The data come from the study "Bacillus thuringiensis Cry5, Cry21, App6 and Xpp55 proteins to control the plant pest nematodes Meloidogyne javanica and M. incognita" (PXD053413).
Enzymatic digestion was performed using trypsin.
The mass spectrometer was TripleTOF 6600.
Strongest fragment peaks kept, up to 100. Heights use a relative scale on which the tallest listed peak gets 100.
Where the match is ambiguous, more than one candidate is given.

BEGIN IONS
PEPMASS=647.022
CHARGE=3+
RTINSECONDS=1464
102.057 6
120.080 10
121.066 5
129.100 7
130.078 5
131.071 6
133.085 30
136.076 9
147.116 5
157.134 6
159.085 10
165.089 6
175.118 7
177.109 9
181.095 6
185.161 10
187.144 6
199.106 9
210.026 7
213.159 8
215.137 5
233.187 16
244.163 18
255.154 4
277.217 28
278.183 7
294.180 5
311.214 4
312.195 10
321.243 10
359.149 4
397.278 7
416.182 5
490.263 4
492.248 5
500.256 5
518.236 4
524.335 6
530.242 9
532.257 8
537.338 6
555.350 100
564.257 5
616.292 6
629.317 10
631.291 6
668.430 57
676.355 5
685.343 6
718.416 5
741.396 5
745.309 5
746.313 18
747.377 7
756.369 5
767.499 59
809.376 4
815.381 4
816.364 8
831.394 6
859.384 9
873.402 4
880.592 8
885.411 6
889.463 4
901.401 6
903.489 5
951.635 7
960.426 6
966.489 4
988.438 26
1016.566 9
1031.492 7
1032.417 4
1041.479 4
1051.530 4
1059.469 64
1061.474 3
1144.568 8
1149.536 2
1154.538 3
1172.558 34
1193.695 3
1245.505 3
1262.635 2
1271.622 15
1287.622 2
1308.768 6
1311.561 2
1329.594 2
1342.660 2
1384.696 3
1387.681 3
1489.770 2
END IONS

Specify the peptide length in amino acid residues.
18 residues.

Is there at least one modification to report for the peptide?
No, none.

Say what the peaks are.
555.350 is y5 | 1059.469 is b10 | 767.499 is y7 | 668.430 is y6 | 1172.558 is b11 | 988.438 is b9 | 244.163 is y2 | 746.313 is b7 | 1271.622 is b12 | 859.384 is b8 | 136.076 is immonium Y | 530.242 is b10^2 | 199.106 is int PT | 213.159 is int IV | 880.592 is y8 | 1144.568 is a11 | 397.278 is int AIVL | 278.183 is y5^2 | 951.635 is y9 | 187.144 is int TL-CO | 631.291 is b6 | 831.394 is a8 | 1308.768 is y12 | 537.338 is y5-H2O | 215.137 is int TL | 741.396 is b14^2 | 1041.479 is b10-H2O | 1154.538 is b11-H2O | 1384.696 is b13

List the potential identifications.
SGVSYHDLEAIVLPTLPK
How sure: 0.99

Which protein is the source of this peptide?
Pesticidal crystal protein Cry5Ba (cry5Ba, Q45712), residues 1041 to 1058 (other genes whose proteins hold it: 2).